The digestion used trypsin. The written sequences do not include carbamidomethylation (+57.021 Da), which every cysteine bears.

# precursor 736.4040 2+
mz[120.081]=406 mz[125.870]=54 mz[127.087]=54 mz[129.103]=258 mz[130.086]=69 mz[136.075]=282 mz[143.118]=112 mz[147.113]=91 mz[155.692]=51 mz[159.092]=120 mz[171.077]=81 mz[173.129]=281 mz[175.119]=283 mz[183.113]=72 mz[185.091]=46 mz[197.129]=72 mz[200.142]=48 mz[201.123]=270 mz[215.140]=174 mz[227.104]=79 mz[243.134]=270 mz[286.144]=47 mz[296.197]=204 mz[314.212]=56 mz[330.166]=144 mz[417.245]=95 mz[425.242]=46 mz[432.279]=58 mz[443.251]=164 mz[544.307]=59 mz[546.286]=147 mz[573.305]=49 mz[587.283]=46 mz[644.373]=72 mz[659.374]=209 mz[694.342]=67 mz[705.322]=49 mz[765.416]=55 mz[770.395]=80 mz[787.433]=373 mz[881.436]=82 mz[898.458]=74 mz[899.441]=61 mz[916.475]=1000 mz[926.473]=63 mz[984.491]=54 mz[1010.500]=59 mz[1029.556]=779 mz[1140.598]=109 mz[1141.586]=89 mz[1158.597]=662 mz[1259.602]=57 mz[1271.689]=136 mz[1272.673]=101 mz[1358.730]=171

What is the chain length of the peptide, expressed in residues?
Number of residues: 12.

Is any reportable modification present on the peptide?
Yes, it is modified: deamidation on Q11.

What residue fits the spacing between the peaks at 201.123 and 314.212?
Between the peaks lies a gap of 113.089, matching leucine or isoleucine (L/I), for which the residue mass is 113.084.

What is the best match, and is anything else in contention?
LSLEIEQLELQ[Deamidated]R
Reliability: 98%
Alternative assignments: -

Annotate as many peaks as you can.
a2 = 173.129 | y1 = 175.119 | b2-H2O = 183.113 | b2 = 201.123 | int(LE-CO) = 215.140 | int(LE) = 243.134 | b3-H2O = 296.197 | b3 = 314.212 | int(SLE) = 330.166 | y3 = 417.245 | b4-H2O = 425.242 | b4 = 443.251 | y4 = 546.286 | y5 = 659.374 | y6 = 787.433 | y7-H2O = 898.458 | y7-NH3 = 899.441 | y7 = 916.475 | y8 = 1029.556 | y9-H2O = 1140.598 | y9-NH3 = 1141.586 | y9 = 1158.597 | y10 = 1271.689 | y11 = 1358.730

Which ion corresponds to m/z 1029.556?
The peak at m/z 1029.556 is y8: the last 8 residues (IEQLELQR), charge 1+.